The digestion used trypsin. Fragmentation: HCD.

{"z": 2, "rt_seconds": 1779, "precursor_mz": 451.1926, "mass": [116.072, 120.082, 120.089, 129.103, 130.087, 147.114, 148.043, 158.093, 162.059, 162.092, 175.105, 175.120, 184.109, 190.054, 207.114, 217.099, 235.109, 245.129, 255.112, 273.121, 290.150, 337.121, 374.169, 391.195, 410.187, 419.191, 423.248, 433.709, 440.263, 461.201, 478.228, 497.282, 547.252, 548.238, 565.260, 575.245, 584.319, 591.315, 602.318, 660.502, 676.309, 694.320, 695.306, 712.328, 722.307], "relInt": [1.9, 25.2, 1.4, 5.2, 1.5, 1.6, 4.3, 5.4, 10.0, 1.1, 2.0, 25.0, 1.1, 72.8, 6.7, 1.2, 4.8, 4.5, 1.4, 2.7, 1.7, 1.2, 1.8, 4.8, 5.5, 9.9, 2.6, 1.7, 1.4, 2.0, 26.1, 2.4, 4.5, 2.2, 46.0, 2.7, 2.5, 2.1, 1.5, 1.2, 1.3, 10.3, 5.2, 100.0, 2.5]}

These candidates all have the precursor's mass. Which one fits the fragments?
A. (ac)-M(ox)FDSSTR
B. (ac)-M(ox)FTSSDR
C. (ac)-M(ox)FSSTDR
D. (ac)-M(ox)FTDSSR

C, i.e. (ac)-M(ox)FSSTDR.

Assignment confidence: 0.99
Interpreted peaks: 120.082 = imm F; 158.093 = y(1)-NH3; 162.059 = a(1); 175.120 = y(1); 190.054 = b(1); 207.114 = int FS-CO; 217.099 = int FS-H2O; 235.109 = int FS; 273.121 = y(2)-NH3; 290.150 = y(2); 337.121 = b(2); 374.169 = y(3)-NH3; 391.195 = y(3); 419.191 = precursor-CH4SO^2; 461.201 = y(4)-NH3; 478.228 = y(4); 547.252 = y(5)-H2O; 548.238 = y(5)-NH3; 565.260 = y(5); 694.320 = y(6)-H2O; 695.306 = y(6)-NH3; 712.328 = y(6)